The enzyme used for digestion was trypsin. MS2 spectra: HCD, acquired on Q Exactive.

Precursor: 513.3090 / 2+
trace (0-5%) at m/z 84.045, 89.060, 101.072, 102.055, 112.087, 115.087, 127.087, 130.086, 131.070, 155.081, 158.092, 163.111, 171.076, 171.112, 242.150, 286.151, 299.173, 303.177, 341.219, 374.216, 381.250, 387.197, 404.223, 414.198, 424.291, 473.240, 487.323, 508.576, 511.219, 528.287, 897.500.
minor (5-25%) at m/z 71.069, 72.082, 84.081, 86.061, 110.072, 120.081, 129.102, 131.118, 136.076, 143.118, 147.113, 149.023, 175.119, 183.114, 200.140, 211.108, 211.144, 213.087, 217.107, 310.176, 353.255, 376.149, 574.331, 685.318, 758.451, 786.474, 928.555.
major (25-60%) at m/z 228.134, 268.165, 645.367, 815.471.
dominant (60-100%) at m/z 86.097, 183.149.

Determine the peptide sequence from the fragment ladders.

The neutral mass of the precursor (m/z 513.3090, 2+) is 1024.603 Da.

Stepping through the y ions from the C-terminus, beginning from water plus a proton (19.018):
y1 175.119: +156.101 = R
y? 303.177: +128.058 = possibly Q, or A + G
y? 404.223: +101.046 = T
y? 574.331: +170.108 = possibly A + V, or G + L/I
y? 645.367: +71.036 = A
y? 758.451: +113.084 = L/I
y? 815.471: +57.020 = G
y? 928.555: +113.084 = L/I
Whole peptide (MH+) minus the last y ion: 97.06 = P

b ions, from the N-terminus, starting at a proton (1.007):
b2 211.144: +210.137 = possibly L/I + P
b3 268.165: +57.021 = G
b4 381.250: +113.085 = L/I

Together the steps give PLGLA<170.108>T<128.058>R, with each open stretch written as its mass. L stands for leucine or isoleucine, which have the same mass.

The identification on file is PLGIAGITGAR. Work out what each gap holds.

Gap 170.108 -> GI (170.106)
Gap 128.058 -> GA (128.059)
The whole peptide comes to 1024.603 Da, against 1024.603 measured.

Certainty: secure, 99%
Annotation: 86.097 is imm(L/I), 112.087 is imm(R-NH3), 143.118 is int. LG-CO, 158.092 is y(1)-NH3, 171.112 is int. LG, 175.119 is y(1), 183.149 is a(2), 211.144 is b(2), 242.150 is int. GIA, 268.165 is b(3), 286.151 is y(3)-NH3, 299.173 is int. GIAG, 303.177 is y(3), 353.255 is a(4), 381.250 is b(4), 387.197 is y(4)-NH3, 404.223 is y(4), 574.331 is y(6), 645.367 is y(7), 758.451 is y(8), 815.471 is y(9), 928.555 is y(10)